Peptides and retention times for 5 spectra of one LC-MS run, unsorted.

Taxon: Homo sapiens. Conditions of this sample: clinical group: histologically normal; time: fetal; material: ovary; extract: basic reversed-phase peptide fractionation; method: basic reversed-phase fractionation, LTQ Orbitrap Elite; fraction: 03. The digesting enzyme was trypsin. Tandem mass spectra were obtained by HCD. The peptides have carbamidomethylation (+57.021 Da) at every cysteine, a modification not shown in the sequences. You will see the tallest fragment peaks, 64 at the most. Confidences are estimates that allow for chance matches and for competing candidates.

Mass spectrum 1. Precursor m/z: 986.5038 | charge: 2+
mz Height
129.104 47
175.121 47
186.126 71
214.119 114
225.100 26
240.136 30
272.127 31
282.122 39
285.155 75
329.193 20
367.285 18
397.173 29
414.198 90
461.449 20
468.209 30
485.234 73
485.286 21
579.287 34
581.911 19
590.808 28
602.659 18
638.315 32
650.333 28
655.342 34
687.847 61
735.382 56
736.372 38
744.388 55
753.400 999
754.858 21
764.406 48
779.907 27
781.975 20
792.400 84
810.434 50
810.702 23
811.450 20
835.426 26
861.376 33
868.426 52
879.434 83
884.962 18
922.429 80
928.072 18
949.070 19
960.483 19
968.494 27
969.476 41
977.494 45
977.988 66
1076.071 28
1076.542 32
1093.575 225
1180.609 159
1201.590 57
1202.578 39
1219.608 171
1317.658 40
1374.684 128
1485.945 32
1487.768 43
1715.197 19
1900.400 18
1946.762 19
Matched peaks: {"y1": 175.121, "y5": 485.286, "y9": 753.400, "y10": 868.426, "y12": 1093.575, "y13": 1180.609, "y13(2+)": 590.808, "y14": 1317.658, "y15": 1374.684, "y15(2+)": 687.847, "y16": 1487.768, "y16(2+)": 744.388, "y17(2+)": 779.907, "b2": 214.119, "b3": 285.155, "b4": 414.198, "b5": 485.234, "b7": 655.342, "b8": 792.400, "b9": 879.434, "b12": 1219.608, "y9-NH3": 736.372, "y12-NH3": 1076.542, "y14-H2O(2+)": 650.333, "y16-H2O(2+)": 735.382, "y18-H2O(2+)": 835.426, "b4-NH3": 397.173, "b5-NH3": 468.209, "b7-NH3": 638.315, "b12-H2O": 1201.590, "b12-NH3": 1202.578, "a2": 186.126, "a8": 764.406, "precursor-H2O(2+)": 977.494, "precursor-NH3(2+)": 977.988, "internal HS": 225.100, "internal GHS": 282.122}
Proposed sequence: NVAEALGHSPKDPGGGGGPVR
Assignment confidence: very high
Elution time: 27.6 minutes

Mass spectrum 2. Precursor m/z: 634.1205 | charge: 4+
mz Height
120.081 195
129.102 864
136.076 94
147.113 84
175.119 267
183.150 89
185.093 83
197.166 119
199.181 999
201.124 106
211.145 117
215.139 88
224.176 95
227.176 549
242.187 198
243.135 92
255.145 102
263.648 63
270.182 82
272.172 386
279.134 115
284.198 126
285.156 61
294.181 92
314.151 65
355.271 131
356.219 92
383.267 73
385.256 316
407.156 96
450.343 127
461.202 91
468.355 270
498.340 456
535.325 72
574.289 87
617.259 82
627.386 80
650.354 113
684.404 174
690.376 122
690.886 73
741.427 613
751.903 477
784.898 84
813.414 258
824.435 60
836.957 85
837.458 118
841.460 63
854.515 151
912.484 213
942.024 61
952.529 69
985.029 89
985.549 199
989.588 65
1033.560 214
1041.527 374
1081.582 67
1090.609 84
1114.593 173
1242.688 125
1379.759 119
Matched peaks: {"y1": 175.119, "y2": 272.172, "y3": 385.256, "y4": 498.340, "y5": 627.386, "y6": 684.404, "y7": 741.427, "y8": 854.515, "y9": 985.549, "y10": 1114.593, "y11": 1242.688, "y12": 1379.759, "y12(2+)": 690.376, "y17(2+)": 985.029, "y18(2+)": 1033.560, "b2": 227.176, "b3": 355.271, "b4": 468.355, "y2-NH3": 255.145, "y19-NH3(2+)": 1081.582, "b4-H2O": 450.343, "a2": 199.181, "internal LP-CO": 183.150, "internal PS": 185.093, "internal LP": 211.145, "internal EL-CO": 215.139, "internal LK": 242.187, "internal EL": 243.135, "internal ELL": 356.219, "internal PSFE": 461.202, "internal PSFEL": 574.289, "imm. F": 120.081}
Proposed sequence: ILKLPSFELLHKEMLGGEIIPR
Assignment confidence: very high
Elution time: 65.0 minutes

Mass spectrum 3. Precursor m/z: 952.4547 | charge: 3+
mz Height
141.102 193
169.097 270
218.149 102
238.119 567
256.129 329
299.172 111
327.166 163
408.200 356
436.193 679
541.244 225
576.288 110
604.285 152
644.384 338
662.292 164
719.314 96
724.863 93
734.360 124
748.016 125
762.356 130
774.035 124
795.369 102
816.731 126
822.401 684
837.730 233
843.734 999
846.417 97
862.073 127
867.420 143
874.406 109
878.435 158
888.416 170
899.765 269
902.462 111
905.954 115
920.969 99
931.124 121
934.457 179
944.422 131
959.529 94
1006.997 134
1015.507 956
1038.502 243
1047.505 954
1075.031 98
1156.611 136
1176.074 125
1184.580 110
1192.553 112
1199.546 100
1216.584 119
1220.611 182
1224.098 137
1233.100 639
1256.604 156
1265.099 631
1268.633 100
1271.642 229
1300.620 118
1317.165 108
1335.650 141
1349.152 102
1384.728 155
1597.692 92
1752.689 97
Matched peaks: {"y2": 218.149, "y6": 644.384, "y9": 959.529, "y11": 1220.611, "y12": 1335.650, "y13(2+)": 724.863, "y17(2+)": 905.954, "y18(2+)": 934.457, "y20(2+)": 1047.505, "y24(2+)": 1216.584, "y25(2+)": 1265.099, "y26(2+)": 1300.620, "y26(3+)": 867.420, "y27(2+)": 1349.152, "y27(3+)": 899.765, "b3": 256.129, "b4": 327.166, "b9": 762.356, "b14": 1199.546, "y11-CH4SO": 1156.611, "y12-CH4SO": 1271.642, "y13-CH4SO": 1384.728, "y18-CH4SO(2+)": 902.462, "y20-CH4SO(2+)": 1015.507, "y20-H2O(2+)": 1038.502, "y24-CH4SO(2+)": 1184.580, "y25-CH4SO(2+)": 1233.100, "y25-NH3(2+)": 1256.604, "b3-H2O": 238.119, "a4": 299.172, "a9": 734.360, "precursor-CH4SO(3+)": 931.124, "internal PGSGH": 436.193}
Proposed sequence: ASPAPGSGHPEGPGAHLDM(+15.99)NSLDRAQAAK
Assignment confidence: very high
Elution time: 27.0 minutes

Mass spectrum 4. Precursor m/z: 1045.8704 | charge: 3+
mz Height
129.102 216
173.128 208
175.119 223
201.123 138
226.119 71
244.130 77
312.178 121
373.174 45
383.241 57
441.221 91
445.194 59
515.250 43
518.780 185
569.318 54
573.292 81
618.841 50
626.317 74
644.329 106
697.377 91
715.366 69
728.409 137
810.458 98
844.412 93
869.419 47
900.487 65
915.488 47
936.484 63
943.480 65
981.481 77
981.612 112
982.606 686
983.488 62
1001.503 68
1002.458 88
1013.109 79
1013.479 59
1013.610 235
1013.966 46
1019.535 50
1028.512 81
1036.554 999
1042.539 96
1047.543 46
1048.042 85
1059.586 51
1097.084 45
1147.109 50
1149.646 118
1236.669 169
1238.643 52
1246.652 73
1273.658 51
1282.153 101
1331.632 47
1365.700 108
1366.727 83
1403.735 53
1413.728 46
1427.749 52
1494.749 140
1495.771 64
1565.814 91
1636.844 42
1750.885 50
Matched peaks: {"y1": 175.119, "y2": 312.178, "y3": 441.221, "y4": 569.318, "y5": 697.377, "y6": 810.458, "y8": 1036.554, "y8(2+)": 518.780, "y9": 1149.646, "y10": 1236.669, "y10(2+)": 618.841, "y11": 1365.700, "y12": 1494.749, "y13": 1565.814, "y14": 1636.844, "y15": 1750.885, "y17(2+)": 983.488, "y18(2+)": 1047.543, "y19(2+)": 1097.084, "y22(2+)": 1246.652, "y23(2+)": 1282.153, "y25(2+)": 1403.735, "b2": 201.123, "b4": 445.194, "b5": 573.292, "b6": 644.329, "b7": 715.366, "b8": 844.412, "b9": 943.480, "b10": 1042.539, "y8-NH3": 1019.535, "y23-NH3(2+)": 1273.658, "b6-H2O": 626.317, "a2": 173.128, "a9": 915.488, "internal DK": 244.130, "internal EDK": 373.174, "y18(2+) iso1": 1048.042}
Proposed sequence: SLEDKAAEVVKNTNAAEESLPEIQKEHR
Assignment confidence: very high
Elution time: 53.0 minutes

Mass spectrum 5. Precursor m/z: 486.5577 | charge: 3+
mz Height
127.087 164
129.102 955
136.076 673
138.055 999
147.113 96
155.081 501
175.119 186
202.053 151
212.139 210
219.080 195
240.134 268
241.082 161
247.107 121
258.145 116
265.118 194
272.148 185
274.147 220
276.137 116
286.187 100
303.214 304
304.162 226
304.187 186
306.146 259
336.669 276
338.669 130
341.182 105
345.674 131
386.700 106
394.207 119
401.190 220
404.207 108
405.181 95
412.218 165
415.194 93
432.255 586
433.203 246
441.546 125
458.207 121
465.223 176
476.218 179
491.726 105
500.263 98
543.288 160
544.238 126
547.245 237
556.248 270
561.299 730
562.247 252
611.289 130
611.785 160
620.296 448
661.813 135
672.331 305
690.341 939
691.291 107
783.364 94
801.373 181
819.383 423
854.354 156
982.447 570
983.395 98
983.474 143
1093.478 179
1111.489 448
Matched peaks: {"y1": 147.113, "y2": 303.214, "y3": 432.255, "y4": 561.299, "y5": 690.341, "y5(2+)": 345.674, "y6": 819.383, "y7": 982.447, "y7(2+)": 491.726, "y8": 1111.489, "y8(2+)": 556.248, "y9(2+)": 620.296, "b2": 219.080, "b4": 476.218, "y1-H2O": 129.102, "y2-NH3": 286.187, "y4-H2O": 543.288, "y4-H2O(2+)": 272.148, "y5-H2O": 672.331, "y5-H2O(2+)": 336.669, "y6-H2O": 801.373, "y6-H2O(2+)": 401.190, "y8-H2O": 1093.478, "y8-H2O(2+)": 547.245, "y9-H2O(2+)": 611.289, "y9-NH3(2+)": 611.785, "b2-CH4SO": 155.081, "b4-CH4SO": 412.218, "b4-H2O": 458.207, "precursor-CH4SO(3+)": 465.223, "internal KE-H2O": 240.134, "internal KE": 258.145, "internal M(+15.99)K": 276.137, "internal M(+15.99)KE": 405.181, "internal EER": 415.194, "internal EEER": 544.238, "imm. Y": 136.076}
Proposed sequence: AM(+15.99)KEYEEEERK
Assignment confidence: very high
Elution time: 10.6 minutes